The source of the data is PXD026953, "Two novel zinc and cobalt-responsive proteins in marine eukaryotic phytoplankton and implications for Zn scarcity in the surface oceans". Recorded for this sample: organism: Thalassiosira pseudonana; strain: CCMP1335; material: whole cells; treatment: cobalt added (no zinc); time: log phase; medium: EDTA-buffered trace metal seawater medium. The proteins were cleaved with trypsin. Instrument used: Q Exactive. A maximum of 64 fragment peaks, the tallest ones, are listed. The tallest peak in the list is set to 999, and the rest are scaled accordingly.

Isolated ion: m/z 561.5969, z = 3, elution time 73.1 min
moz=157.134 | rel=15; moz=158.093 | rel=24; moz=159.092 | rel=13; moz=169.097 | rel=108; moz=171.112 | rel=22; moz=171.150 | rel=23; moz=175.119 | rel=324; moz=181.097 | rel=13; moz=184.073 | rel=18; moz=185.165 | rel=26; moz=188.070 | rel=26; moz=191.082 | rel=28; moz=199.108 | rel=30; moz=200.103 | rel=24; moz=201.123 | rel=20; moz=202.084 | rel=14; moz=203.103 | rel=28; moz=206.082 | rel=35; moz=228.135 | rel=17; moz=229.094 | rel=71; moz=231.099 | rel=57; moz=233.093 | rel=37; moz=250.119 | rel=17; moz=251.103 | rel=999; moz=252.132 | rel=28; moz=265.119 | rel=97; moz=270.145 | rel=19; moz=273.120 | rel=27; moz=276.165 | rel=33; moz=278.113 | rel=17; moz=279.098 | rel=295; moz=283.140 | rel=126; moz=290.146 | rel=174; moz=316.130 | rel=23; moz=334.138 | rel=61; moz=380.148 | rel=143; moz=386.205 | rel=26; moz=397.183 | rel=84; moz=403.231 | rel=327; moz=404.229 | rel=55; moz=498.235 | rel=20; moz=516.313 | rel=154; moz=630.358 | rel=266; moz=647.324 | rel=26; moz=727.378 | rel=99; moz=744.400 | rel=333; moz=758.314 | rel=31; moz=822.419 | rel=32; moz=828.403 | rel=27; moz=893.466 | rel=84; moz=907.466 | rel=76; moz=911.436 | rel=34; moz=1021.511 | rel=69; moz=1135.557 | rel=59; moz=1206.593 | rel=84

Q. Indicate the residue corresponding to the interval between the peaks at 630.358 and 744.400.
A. The residue matching the gap of 114.042 is asparagine (N), residue mass 114.043.

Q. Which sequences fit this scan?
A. DYTPANNYNNLLDR [0.99]

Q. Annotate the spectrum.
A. 175.119 y1, 290.146 y2, 403.231 y3, 516.313 y4, 630.358 y5, 744.400 y6, 907.466 y7, 1021.511 y8, 1135.557 y9, 1206.593 y10, 279.098 b2, 380.148 b3, 158.093 y1-NH3, 273.120 y2-NH3, 386.205 y3-NH3, 727.378 y6-NH3, 758.314 b7-H2O, 251.103 a2, 169.097 int. PA, 171.112 int. TP-CO, 181.097 int. TP-H2O, 199.108 int. TP, 228.135 int. NL, 229.094 int. NN, 250.119 int. NY-CO, 265.119 int. YT, 270.145 int. TPA, 278.113 int. NY, 283.140 int. PAN, 397.183 int. PANN